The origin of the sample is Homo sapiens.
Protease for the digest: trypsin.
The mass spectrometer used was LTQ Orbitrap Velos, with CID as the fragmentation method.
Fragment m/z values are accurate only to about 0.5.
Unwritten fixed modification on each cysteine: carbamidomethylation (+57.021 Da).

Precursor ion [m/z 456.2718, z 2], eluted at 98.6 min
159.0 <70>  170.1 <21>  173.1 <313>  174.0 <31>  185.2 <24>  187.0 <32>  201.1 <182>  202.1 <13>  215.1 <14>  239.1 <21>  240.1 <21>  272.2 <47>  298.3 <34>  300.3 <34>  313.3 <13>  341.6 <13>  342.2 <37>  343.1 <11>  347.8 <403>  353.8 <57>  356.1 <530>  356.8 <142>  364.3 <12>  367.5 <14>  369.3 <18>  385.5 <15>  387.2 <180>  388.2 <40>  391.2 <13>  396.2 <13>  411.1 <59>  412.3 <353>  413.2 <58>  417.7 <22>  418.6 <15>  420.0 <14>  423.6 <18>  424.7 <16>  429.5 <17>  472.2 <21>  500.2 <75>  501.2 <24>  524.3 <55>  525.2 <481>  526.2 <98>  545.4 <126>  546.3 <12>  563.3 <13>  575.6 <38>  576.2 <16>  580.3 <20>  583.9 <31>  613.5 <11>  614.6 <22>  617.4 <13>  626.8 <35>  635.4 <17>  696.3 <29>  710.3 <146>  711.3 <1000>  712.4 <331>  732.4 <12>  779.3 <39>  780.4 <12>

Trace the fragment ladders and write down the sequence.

The 2+ precursor at m/z 456.2718 corresponds to a neutral mass of 910.529 Da.

For the y series, read from the C-terminus and start from water plus a proton (19.018):
y? 185.2: +166.2 = a gap of unknown composition
y? 298.3: +113.1 = L/I
y? 412.3: +114.0 = N
y? 525.2: +112.9 = L/I
y? 711.3: +186.1 = W
Step from the last y ion to MH+: 200.2 = a gap, perhaps A + E, or L/I + S, or T + V

b ladder, read from the N-terminal end, beginning with a proton (1.007):
b2 201.1: +200.1 = a gap, perhaps A + E, or L/I + S, or T + V
b3 387.2: +186.1 = W
b4 500.2: +113.0 = L/I
From the end of the b ladder to the whole peptide (MH+, less water): 393.3 = a gap of unknown composition

Result: {200.1}WLNL{166.2}, incomplete where a mass is shown. L is written for L/I.

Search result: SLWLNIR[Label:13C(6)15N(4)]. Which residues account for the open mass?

SL accounts for the 200.1 gap (calc. 200.116).
R[Label:13C(6)15N(4)] accounts for the 166.2 gap (calc. 166.109).
Peptide mass: 910.526 Da (calculated).

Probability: 99%
Peak annotations:
| m/z | ion |
|---|---|
| 159.0 | Imm-W |
| 173.1 | a2 |
| 185.2 | y1 |
| 201.1 | b2 |
| 298.3 | y2 |
| 356.1 | y5^2 |
| 387.2 | b3 |
| 388.2 | b3+i |
| 412.3 | y3 |
| 413.2 | y3+i |
| 472.2 | a4 |
| 500.2 | b4 |
| 501.2 | b4+i |
| 525.2 | y4 |
| 526.2 | y4+i |
| 710.3 | b6-NH3 |
| 711.3 | y5 |
| 712.4 | y5+i |